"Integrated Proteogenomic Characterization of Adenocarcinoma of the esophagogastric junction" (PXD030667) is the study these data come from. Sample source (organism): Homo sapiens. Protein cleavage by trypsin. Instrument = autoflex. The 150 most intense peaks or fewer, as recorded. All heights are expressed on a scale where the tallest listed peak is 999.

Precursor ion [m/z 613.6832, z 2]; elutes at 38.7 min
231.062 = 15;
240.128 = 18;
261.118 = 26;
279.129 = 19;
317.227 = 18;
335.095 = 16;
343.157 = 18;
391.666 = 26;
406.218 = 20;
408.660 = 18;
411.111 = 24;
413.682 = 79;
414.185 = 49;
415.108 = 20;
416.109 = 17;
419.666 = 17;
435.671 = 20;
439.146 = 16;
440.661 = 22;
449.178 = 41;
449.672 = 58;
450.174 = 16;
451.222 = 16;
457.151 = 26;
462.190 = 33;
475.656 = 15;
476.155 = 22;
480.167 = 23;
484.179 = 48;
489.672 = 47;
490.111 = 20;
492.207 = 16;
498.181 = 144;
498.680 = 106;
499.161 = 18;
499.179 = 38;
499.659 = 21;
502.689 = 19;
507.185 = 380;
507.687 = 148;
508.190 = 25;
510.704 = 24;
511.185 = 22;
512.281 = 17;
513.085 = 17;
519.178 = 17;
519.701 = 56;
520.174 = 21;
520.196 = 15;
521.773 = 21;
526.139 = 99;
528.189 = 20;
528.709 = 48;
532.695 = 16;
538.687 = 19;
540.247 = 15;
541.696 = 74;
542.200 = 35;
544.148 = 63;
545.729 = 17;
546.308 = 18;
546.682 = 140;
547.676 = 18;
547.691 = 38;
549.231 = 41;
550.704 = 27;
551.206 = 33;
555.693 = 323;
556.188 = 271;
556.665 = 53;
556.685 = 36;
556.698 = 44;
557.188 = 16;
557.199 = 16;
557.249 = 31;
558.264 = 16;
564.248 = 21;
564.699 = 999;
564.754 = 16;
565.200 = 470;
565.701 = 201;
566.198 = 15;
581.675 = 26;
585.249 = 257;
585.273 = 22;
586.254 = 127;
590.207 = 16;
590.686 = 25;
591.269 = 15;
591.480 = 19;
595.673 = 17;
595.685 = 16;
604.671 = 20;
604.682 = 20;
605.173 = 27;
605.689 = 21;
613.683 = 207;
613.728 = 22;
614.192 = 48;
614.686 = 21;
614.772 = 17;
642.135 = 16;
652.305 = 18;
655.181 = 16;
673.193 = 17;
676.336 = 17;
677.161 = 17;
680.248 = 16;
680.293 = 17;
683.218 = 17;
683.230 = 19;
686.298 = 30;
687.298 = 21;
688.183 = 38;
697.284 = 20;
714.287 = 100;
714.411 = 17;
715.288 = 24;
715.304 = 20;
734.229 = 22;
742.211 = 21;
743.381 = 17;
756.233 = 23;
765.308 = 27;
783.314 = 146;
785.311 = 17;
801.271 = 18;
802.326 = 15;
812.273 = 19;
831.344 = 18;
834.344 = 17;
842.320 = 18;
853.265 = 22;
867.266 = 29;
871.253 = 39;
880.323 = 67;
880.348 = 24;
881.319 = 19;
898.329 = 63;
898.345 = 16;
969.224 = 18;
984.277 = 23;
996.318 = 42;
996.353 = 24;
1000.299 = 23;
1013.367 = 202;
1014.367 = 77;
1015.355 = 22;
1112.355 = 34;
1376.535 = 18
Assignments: 457.151 is y_3, 585.249 is y_4, 714.287 is y_5, 513.085 is b_4, 642.135 is b_5, 812.273 is y_6-NH3, 1013.367 is y_8-H3PO4, 507.185 is y_8-H3PO4²⁺, 415.108 is b_4-H3PO4, 544.148 is b_5-H3PO4, 564.699 is precursor-H3PO4²⁺, 604.682 is precursor-H2O²⁺, 605.173 is precursor-NH3²⁺, 613.683 is precursor²⁺, 507.687 is y_8-H3PO4²⁺ iso1, 508.190 is y_8-H3PO4²⁺ iso2, 565.200 is precursor-H3PO4²⁺ iso1, 565.701 is precursor-H3PO4²⁺ iso2, 566.198 is precursor-H3PO4²⁺ iso3, 586.254 is y_4 iso1, 715.288 is y_5 iso1, 1014.367 is y_8-H3PO4 iso1
Peptide matches:
1. DS(ph)DDEKS(ph)DR, 75%
2. DDS(ph)DEKS(ph)DR, 20%
The peaks leave doubt about the order of one residue pair.